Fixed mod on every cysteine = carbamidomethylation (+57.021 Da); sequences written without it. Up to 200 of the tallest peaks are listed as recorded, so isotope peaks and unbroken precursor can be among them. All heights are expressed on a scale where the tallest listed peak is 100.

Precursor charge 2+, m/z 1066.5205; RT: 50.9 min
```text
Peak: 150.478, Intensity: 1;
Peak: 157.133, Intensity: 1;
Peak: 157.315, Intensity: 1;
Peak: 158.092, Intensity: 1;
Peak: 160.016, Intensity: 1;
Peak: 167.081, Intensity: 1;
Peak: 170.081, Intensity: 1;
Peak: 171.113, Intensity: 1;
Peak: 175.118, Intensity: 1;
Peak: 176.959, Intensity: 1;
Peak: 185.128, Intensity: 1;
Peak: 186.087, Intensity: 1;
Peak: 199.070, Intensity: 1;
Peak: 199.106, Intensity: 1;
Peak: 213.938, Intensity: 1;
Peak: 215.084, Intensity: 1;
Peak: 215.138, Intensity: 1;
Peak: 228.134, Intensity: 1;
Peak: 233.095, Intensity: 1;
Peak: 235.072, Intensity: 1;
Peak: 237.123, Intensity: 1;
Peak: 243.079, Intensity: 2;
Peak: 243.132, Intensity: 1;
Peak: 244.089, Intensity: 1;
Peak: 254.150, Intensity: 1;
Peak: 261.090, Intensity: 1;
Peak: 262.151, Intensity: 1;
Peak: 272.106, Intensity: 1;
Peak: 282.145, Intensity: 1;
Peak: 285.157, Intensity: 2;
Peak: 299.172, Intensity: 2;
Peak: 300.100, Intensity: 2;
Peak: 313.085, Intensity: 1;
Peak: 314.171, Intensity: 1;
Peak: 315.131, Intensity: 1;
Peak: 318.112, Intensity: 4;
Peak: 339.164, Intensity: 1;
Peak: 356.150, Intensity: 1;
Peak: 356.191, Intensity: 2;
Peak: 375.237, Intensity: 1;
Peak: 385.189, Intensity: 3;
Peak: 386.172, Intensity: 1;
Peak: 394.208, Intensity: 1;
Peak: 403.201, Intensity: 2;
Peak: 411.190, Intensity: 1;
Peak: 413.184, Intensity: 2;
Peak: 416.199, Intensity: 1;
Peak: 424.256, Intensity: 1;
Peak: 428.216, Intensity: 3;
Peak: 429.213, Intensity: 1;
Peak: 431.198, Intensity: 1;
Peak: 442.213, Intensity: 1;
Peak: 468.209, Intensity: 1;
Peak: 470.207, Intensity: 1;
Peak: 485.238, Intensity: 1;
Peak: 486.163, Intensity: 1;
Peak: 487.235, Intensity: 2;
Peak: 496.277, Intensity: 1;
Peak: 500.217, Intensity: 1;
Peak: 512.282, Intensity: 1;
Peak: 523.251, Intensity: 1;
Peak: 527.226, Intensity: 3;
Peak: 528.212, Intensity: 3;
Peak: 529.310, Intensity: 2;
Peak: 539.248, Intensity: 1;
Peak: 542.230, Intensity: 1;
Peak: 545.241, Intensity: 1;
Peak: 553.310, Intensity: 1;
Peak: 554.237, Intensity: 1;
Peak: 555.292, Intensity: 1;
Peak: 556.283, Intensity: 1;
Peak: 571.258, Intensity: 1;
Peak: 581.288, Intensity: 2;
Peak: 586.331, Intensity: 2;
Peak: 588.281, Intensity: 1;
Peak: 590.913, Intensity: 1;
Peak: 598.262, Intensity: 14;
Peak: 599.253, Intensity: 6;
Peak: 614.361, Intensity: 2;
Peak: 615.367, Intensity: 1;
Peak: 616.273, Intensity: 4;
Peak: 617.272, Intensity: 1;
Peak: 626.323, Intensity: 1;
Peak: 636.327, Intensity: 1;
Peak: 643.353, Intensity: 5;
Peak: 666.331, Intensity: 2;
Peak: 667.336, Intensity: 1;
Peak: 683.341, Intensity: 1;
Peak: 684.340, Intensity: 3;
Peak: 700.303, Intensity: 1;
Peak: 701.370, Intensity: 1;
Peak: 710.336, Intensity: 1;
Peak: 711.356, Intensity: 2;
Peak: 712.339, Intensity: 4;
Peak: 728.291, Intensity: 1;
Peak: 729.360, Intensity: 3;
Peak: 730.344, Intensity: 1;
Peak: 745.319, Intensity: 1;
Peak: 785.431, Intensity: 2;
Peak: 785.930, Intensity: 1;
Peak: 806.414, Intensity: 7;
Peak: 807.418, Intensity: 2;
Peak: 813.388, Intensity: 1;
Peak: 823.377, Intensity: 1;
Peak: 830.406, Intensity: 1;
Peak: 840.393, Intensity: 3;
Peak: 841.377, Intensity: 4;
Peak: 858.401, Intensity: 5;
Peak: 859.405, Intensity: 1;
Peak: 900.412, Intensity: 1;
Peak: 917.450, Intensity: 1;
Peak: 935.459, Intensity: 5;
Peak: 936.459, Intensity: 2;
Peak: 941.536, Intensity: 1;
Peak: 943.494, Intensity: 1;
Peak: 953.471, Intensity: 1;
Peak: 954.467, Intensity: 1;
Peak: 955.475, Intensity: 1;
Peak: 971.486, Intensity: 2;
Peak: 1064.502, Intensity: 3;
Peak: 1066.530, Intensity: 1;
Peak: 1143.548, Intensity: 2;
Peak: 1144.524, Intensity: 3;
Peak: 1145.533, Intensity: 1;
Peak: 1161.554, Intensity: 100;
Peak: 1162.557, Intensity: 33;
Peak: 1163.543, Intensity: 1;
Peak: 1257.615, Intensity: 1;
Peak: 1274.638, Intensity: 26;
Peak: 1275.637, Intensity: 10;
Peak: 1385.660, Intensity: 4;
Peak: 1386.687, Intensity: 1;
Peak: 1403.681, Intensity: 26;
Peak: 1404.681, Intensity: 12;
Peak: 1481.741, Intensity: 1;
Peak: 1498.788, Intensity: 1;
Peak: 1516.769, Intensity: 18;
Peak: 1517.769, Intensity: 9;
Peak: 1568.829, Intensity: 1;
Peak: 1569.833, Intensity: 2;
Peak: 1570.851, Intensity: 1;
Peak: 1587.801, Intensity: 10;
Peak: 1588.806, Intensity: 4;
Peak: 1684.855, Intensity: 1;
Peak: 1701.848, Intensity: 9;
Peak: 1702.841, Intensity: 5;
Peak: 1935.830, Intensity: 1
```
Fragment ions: 157.13 -> internal AL-CO, 158.09 -> y1-NH3, 171.11 -> internal GL, 175.12 -> y1, 185.13 -> internal AL, 186.09 -> internal NA, 215.14 -> internal LE-CO, 228.13 -> internal LN, 233.10 -> a2, 243.08 -> b2-H2O, 243.13 -> internal LE, 261.09 -> b2, 262.15 -> y2, 285.16 -> internal GLN, 299.17 -> internal LNA, 300.10 -> b3-H2O, 314.17 -> internal ALE, 318.11 -> b3, 356.19 -> internal GLNA, 375.24 -> y3, 403.20 -> a4, 413.18 -> b4-H2O, 416.20 -> internal MGLN, 428.22 -> internal NALE, 431.20 -> b4, 512.28 -> y5-NH3, 527.23 -> b5-H2O, 528.21 -> b5-NH3, 529.31 -> y5, 545.24 -> b5, 586.33 -> y6, 588.28 -> a6, 598.26 -> b6-H2O, 599.25 -> b6-NH3, 616.27 -> b6, 617.27 -> b6+i, 626.32 -> y7-NH3, 643.35 -> y7, 701.37 -> a7, 711.36 -> b7-H2O, 712.34 -> b7-NH3, 729.36 -> b7, 806.41 -> y8, 807.42 -> y8+i, 830.41 -> a8, 840.39 -> b8-H2O, 841.38 -> b8-NH3, 858.40 -> b8, 859.41 -> b8+i, 917.45 -> y9-H2O, 935.46 -> y9, 936.46 -> y9+i, 943.49 -> a9, 953.47 -> b9-H2O, 954.47 -> b9-NH3, 955.48 -> b9-NH3+i, 971.49 -> b9, 1064.50 -> y10, 1143.55 -> y11-H2O, 1144.52 -> y11-NH3, 1145.53 -> y11-NH3+i, 1161.55 -> y11, 1162.56 -> y11+i, 1257.62 -> y12-NH3, 1274.64 -> y12, 1275.64 -> y12+i, 1385.66 -> y13-H2O, 1403.68 -> y13, 1404.68 -> y13+i, 1516.77 -> y14, 1517.77 -> y14+i, 1587.80 -> y15, 1588.81 -> y15+i, 1701.85 -> y16, 1702.84 -> y16+i
Peptide: EMGLNALEIPEEYGGPGLSR
Confidence: very strong
Modifications: none; Formula: C92H146N24O32S; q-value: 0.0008; Order not shown by the fragments: E1-M2, P16-G17

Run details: Organisms in this study: Anaerostipes caccae and Pseudoramibacter alactolyticus. Sample details: material: cells; time: mid-exponential phase. Digestion protease: trypsin. Instrument: Q Exactive (fragmentation by HCD).